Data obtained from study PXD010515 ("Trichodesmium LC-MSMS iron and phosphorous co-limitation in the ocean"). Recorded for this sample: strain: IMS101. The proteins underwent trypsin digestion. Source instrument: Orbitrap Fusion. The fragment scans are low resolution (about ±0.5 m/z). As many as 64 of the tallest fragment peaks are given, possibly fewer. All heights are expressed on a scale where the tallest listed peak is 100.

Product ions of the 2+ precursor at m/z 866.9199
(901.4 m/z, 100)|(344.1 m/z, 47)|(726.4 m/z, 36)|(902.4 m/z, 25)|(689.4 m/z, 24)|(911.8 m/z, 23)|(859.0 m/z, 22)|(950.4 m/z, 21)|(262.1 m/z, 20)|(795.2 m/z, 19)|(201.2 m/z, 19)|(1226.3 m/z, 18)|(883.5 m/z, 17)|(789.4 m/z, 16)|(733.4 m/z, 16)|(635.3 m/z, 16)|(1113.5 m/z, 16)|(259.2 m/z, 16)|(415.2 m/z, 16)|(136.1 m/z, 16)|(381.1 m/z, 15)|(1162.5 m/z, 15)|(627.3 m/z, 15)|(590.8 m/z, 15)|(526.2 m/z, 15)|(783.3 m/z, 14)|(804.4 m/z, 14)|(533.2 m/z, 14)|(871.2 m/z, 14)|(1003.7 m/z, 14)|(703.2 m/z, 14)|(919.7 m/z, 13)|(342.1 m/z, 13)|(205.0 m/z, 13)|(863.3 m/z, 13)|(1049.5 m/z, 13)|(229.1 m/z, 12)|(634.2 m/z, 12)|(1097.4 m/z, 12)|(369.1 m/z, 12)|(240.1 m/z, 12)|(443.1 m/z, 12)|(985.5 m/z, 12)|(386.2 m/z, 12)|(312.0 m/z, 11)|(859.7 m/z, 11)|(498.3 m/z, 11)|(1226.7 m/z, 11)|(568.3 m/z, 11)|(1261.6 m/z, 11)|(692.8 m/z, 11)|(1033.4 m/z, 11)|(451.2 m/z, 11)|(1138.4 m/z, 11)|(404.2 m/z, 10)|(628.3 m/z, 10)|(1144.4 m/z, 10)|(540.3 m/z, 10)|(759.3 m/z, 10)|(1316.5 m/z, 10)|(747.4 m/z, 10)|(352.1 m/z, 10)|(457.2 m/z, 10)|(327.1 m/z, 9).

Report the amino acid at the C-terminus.
K = lysine.

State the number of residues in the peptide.
It contains 15 residues.

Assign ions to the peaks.
y3+ (404.2); y4+ (533.2); y5+ (634.2); y6+ (747.4); y7+ (804.4); y8+ (901.4); y8++ (451.2); b2+ (229.1); b3+ (344.1); b4+ (443.1); y3-H2O+ (386.2); y8-H2O+ (883.5); a2+ (201.2); a4+ (415.2); y8+ M+1 (902.4)

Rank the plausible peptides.
  VEDVLEM[Oxidation]PGLTEEQK [99%]